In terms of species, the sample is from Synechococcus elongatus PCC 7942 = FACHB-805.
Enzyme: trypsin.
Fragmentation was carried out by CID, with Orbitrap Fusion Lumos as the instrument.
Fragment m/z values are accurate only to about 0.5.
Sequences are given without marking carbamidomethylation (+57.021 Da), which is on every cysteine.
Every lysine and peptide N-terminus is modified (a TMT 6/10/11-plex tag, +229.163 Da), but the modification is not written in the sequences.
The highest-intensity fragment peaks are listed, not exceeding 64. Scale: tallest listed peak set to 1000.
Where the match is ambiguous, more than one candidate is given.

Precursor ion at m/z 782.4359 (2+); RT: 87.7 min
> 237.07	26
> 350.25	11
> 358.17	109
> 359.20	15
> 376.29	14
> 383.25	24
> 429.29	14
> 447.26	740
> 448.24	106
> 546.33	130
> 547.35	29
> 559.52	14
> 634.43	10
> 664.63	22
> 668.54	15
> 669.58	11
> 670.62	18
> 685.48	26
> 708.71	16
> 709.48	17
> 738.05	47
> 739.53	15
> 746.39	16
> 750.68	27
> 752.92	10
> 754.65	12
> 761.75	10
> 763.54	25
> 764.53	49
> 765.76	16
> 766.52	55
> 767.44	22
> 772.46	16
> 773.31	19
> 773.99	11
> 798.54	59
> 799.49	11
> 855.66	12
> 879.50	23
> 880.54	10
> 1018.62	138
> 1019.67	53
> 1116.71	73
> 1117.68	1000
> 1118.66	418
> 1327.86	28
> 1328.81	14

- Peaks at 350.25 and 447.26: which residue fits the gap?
  Difference 97.01, in line with proline (P) (residue mass 97.05).

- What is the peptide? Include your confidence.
  VNLEIGYVPLM[Oxidation]A
Probability: 99%
Close rivals: none close

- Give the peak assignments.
  b8 (1117.68), y4 (447.26), b8+i (1118.66), b7 (1018.62), y5 (546.33), y4+i (448.24), b5 (798.54), y7 (766.52), b7+i (1019.67), y5+i (547.35), b10 (1327.86), y2 (237.07), b4 (685.48), y8 (879.50), y7+i (767.44), b10+i (1328.81), y3 (350.25), b5+i (799.49), y8+i (880.54)

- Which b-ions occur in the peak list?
  b4, b5, b7, b8 and b10.

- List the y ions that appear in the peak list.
  y2, y3, y4, y5, y7 and y8.